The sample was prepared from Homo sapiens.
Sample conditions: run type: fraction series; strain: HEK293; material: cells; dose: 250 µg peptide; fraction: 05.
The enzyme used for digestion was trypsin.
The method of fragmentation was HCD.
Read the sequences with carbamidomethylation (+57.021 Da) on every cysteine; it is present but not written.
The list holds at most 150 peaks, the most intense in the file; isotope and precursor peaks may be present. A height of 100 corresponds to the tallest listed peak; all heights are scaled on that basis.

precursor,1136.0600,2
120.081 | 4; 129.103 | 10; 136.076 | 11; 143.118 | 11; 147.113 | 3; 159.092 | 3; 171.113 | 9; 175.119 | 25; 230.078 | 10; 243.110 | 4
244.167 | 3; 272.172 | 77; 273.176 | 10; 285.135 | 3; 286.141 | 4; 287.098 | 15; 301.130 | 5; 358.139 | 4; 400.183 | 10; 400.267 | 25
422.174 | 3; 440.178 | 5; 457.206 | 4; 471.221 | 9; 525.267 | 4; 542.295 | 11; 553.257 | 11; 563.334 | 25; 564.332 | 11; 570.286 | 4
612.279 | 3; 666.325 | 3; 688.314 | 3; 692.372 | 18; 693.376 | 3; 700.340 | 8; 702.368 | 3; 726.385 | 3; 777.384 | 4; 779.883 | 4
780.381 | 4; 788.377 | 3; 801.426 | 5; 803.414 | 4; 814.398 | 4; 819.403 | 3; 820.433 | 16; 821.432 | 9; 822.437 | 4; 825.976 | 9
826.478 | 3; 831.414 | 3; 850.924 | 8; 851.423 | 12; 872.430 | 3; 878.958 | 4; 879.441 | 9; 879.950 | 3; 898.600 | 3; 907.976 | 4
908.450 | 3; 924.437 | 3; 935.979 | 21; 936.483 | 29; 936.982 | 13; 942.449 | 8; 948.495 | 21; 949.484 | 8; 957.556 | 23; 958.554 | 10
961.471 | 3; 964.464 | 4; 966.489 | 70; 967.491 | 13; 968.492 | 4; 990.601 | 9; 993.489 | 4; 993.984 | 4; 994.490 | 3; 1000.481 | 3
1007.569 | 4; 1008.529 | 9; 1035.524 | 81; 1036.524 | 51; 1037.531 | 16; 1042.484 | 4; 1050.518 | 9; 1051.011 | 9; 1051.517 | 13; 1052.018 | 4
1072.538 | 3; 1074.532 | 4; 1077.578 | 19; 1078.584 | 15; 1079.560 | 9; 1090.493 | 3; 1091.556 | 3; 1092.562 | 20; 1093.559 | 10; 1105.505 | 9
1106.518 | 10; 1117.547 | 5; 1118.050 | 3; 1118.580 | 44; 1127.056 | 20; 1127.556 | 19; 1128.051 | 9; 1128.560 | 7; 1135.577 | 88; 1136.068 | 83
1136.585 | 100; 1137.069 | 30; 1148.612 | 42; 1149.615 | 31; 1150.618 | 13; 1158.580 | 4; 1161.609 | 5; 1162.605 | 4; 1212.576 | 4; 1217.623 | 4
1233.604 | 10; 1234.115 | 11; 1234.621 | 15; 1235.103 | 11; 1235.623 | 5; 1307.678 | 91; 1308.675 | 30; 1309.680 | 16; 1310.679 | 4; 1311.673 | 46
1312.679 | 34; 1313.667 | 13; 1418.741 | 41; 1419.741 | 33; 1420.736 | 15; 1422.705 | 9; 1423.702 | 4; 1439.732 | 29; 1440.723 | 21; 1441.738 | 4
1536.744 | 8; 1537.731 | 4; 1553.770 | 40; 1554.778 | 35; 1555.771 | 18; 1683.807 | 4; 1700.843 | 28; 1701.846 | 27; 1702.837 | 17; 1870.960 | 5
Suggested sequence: AVNDGLFNQYISQQEYKPR as its M+1 isotope [0.90]
PTMs: none
Formula: C101H152N28O32
Explained intensity: 52%
Bond coverage: 17 of 18
Neutral mass: 2270.105 Da (M+1 peak)
Identified fragments: 175.119: y1, 272.172: y2, 400.267: y3, 563.334: y4, 692.372: y5, 820.433: y6, 948.495: y7, 1035.524: y8, 1148.612: y9, 1311.673: y10, 1439.732: y11, 1553.770: y12, 777.384: y12^2, 1700.843: y13, 850.924: y13^2, 1870.960: y15, 935.979: y15^2, 993.489: y16^2, 1050.518: y17^2, 171.113: b2, 400.183: b4, 457.206: b5, 570.286: b6, 803.414: y6-NH3, 1422.705: y11-NH3, 1536.744: y12-NH3, 1683.807: y13-NH3, 440.178: b5-NH3, 553.257: b6-NH3, 700.340: b7-NH3, 1105.505: b10-NH3, 143.118: a2, 542.295: a6, 1127.056: parent-NH3^2, 230.078: int(ND), 243.110: int(NQ), 286.141: int(DGL), 287.098: int(NDG), 120.081: imm. F, 136.076: imm. Y, 273.176: y2 M+1, 564.332: y4 M+1, 693.376: y5 M+1, 821.432: y6 M+1, 822.437: y6 M+2, 851.423: y13^2 M+1, 936.483: y15^2 M+1, 936.982: y15^2 M+2, 993.984: y16^2 M+1, 994.490: y16^2 M+2, 1036.524: y8 M+1, 1037.531: y8 M+2, 1051.011: y17^2 M+1, 1051.517: y17^2 M+2, 1052.018: y17^2 M+3, 1106.518: b10-NH3 M+1, 1127.556: parent-NH3^2 M+1, 1128.051: parent-NH3^2 M+2, 1128.560: parent-NH3^2 M+3, 1149.615: y9 M+1, 1150.618: y9 M+2, 1312.679: y10 M+1, 1423.702: y11-NH3 M+1, 1440.723: y11 M+1, 1441.738: y11 M+2, 1554.778: y12 M+1, 1555.771: y12 M+2, 1701.846: y13 M+1, 1702.837: y13 M+2